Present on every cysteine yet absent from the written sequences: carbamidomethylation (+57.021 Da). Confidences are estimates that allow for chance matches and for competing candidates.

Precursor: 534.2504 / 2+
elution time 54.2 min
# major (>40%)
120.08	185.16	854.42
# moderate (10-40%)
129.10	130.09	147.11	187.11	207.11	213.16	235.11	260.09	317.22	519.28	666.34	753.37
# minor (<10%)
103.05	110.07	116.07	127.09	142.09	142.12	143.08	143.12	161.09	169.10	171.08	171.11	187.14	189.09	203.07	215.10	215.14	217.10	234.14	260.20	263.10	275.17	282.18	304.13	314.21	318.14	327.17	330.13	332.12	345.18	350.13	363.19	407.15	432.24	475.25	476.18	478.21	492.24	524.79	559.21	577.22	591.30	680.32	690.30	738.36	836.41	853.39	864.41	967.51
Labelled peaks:
  147.11 y_1
  234.14 y_2
  363.19 y_3
  478.21 y_4
  591.30 y_5
  738.36 y_6
  853.39 y_7
  215.10 b_2
  330.13 b_3
  129.10 y_1-H2O
  130.09 y_1-NH3
  345.18 y_3-H2O
  187.11 a_2
  475.25 int. VDFI
  120.08 Imm-F
Match: DVDFIDESK, probability 99%
Mass error: +4.1 ppm
Intensity explained: 27%
Backbone bonds with an ion: 7 of 8
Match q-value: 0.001
Protein match: Inosine-5'-monophosphate dehydrogenase (Bm5924, A0A1I9FZY8)
Species: Brugia malayi
Order taken from the database: D1-V2

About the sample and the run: organism=Brugia malayi. The proteins underwent trypsin digestion. Precursors were fragmented using HCD; instrument: Q Exactive.